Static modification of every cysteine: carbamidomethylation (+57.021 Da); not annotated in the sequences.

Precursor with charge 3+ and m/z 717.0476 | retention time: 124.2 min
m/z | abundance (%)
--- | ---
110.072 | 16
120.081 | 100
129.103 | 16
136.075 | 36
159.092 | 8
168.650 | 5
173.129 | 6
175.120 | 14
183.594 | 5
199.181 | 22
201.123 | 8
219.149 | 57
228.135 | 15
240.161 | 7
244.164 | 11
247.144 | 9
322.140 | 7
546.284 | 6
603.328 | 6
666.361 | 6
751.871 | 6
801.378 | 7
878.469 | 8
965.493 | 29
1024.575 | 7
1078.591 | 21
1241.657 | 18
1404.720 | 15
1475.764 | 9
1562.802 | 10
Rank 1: FVGGLLSAYYLSGEEIFRK
Confidence: highly likely, 90%
Formula: C102H153N23O28; Theoretical neutral mass: 2148.1255 Da; Mass error: -2.1 ppm; Matched intensity: 74%; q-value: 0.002; Protein: Mannosyl-oligosaccharide 1,2-alpha-mannosidase IA (MAN1A1, P33908); Position in protein: 285-303; Order taken from the database: F1-V2, G3-L6, G13-K19
Ion assignments: 120.081 immonium F, 129.103 y1-H2O, 136.075 immonium Y, 173.129 int. LS-CO, 201.123 int. LS, 219.149 a2, 228.135 int. GGL, 247.144 b2, 322.140 int. SAY, 878.469 y7, 965.493 y8, 1078.591 y9, 1241.657 y10, 1404.720 y11, 1475.764 y12, 1562.802 y13

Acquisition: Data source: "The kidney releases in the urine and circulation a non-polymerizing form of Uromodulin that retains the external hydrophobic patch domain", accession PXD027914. The analysed material came from Homo sapiens. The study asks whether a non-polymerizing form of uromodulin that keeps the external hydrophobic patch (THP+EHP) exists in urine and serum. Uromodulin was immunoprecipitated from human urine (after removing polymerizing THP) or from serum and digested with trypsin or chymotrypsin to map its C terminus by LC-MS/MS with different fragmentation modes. Recorded for this sample: material: urine; method: Orbitrap Exploris 480, FAIMS 3 compensation voltages, 180 min gradient. The proteins were cleaved with trypsin. Ion dissociation was performed by HCD.